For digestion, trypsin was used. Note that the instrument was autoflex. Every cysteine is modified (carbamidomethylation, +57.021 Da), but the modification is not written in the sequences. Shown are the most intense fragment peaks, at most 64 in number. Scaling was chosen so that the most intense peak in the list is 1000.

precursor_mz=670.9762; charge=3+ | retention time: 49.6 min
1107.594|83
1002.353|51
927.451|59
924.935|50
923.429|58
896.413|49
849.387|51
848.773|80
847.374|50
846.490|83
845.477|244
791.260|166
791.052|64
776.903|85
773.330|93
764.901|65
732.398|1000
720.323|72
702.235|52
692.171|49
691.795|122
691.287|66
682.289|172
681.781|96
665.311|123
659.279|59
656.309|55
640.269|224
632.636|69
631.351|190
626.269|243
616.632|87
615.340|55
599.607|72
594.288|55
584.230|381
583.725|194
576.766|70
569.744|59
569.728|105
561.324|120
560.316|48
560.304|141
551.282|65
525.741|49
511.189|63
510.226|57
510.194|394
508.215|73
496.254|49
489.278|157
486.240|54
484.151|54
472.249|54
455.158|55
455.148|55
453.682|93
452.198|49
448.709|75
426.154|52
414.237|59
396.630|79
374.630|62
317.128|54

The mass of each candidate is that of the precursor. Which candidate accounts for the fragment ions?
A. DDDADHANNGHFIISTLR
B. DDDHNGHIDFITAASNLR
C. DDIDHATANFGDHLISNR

Answer: B (DDDHNGHIDFITAASNLR).

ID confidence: secure
Peak labels: y8-H2O 2+ (414.237), y4-NH3 (472.249), y4 (489.278), b9 2+ (510.194), y5 (560.316), b10 2+ (583.725), y6 (631.351), y17 3+ (632.636), b11 2+ (640.269), p-NH3 3+ (665.311), b12-H2O 2+ (681.781), b12-NH3 2+ (682.289), y7 (732.398), y14 2+ (764.901), b7 (791.260), y8 (845.477), b9-NH3 (1002.353), y10 (1107.594)